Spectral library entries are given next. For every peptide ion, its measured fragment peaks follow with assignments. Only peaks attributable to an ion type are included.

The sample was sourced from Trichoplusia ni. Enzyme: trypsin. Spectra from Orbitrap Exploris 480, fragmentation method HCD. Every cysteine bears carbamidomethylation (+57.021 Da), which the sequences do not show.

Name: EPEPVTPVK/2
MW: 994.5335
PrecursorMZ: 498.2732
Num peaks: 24
129.102 68 y1-H2O
130.086 53 y1-NH3
147.113 86 y1
169.134 44 internal PV-CO
197.128 28 internal PV
199.108 19 a2
201.124 8 internal VT
209.092 80 b2-H2O
227.103 22 b2
246.181 10 y2
280.166 15 internal PVT-H2O
298.176 22 internal PVT
308.161 10 internal EPV-H2O
320.705 55 y6(2+)
326.172 12 internal EPV
338.134 20 b3-H2O
343.234 87 y3
426.270 7 y4-H2O
444.282 59 y4
543.352 13 y5
635.305 12 b6-H2O
640.403 100 y6
751.435 37 y7-H2O
769.444 17 y7
Chance of being right: 99%

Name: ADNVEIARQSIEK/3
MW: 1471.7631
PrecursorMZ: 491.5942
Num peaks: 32
129.102 49 y1-H2O
130.086 43 y1-NH3
147.113 65 y1
159.076 78 a2
186.123 61 internal NV-CO
187.071 68 b2
201.123 10 internal SI
214.118 20 internal NV
229.118 10 internal VE
230.077 42 internal DN
258.145 47 y2-H2O
276.155 43 y2
301.114 33 b3
329.145 7 internal DNV
343.161 10 internal NVE
389.238 7 y3
416.237 22 y7(2+)
472.779 54 y8(2+)
476.271 8 y4
528.293 23 y9-H2O(2+)
537.301 100 y9(2+)
586.835 63 y10(2+)
635.344 25 y11-NH3(2+)
643.857 79 y11(2+)
692.857 31 y12-NH3(2+)
701.370 58 y12(2+)
760.429 9 y6
814.439 8 y7-NH3
831.469 34 y7
944.553 37 y8
1055.589 8 y9-H2O
1073.595 48 y9
Chance of being right: 99%

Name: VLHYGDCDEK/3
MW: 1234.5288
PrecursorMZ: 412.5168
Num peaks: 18
129.102 79 y1-H2O
130.086 35 y1-NH3
133.043 16 imm C(cam)
136.076 28 imm Y
147.113 46 y1
258.144 44 y2-H2O
276.155 39 y2
350.219 17 b3
391.182 15 y3
414.213 21 internal LHY
473.180 13 internal HYGD
512.195 56 y8(2+)
551.214 32 y4
568.738 17 y9(2+)
685.330 8 b6
723.262 46 y6
868.313 10 y7-H2O
886.325 100 y7
Chance of being right: 99%